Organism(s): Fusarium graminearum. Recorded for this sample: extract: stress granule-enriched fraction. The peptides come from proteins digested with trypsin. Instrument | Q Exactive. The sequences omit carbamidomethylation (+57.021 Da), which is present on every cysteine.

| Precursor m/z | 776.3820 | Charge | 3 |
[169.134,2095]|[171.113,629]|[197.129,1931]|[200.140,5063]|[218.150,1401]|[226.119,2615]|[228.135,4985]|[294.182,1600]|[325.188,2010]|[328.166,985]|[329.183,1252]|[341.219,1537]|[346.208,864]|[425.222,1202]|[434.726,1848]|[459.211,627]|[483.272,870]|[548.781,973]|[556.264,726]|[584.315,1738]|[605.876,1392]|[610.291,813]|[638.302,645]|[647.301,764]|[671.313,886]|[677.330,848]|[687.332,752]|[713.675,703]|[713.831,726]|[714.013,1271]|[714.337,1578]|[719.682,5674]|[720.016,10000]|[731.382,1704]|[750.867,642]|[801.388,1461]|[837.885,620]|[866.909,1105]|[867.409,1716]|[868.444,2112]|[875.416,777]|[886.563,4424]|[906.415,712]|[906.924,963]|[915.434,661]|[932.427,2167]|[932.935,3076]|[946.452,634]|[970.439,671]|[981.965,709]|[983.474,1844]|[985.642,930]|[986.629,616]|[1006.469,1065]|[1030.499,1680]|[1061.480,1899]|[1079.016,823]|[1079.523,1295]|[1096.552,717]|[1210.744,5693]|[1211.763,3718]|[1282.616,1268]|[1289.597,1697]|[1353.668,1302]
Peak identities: y2 (218.150) | y3 (346.208) | y4 (483.272) | y5 (584.315) | y6 (731.382) | y7 (868.444) | y7++ (434.726) | y8 (983.474) | y9 (1096.552) | y9++ (548.781) | y11 (1282.616) | y12 (1353.668) | y12++ (677.330) | y13++ (750.867) | y14++ (801.388) | y15++ (866.909) | y16++ (932.427) | y17++ (981.965) | y18++ (1030.499) | y18+++ (687.332) | y19++ (1079.016) | y19+++ (719.682) | b2 (171.113) | y2-H2O (200.140) | y3-NH3 (329.183) | y9-NH3 (1079.523) | internal-PPV (294.182) | internal-PPVM (425.222) | internal-PVMM (459.211) | internal-PPVMM (556.264) | y19+++ isotope (720.016) | y15++ isotope (867.409) | y16++ isotope (932.935)
Peptide candidates:
  VAPPVMMTFAADIDHFTHQAK: 99%
Molecular formula: C105H159N27O29S2
Calculated monoisotopic mass: 2326.1238 Da
Error: +0.1 ppm
Backbone bonds with an ion: 17 of 20
Protein: Translocase of outer membrane 40 kDa subunit (FUG_LOCUS421448, A0A2H3HET7)
Protein positions: 305-325
Species: Gibberella zeae
Order not shown by the fragments: V1-A2, A11-D12, A20-K21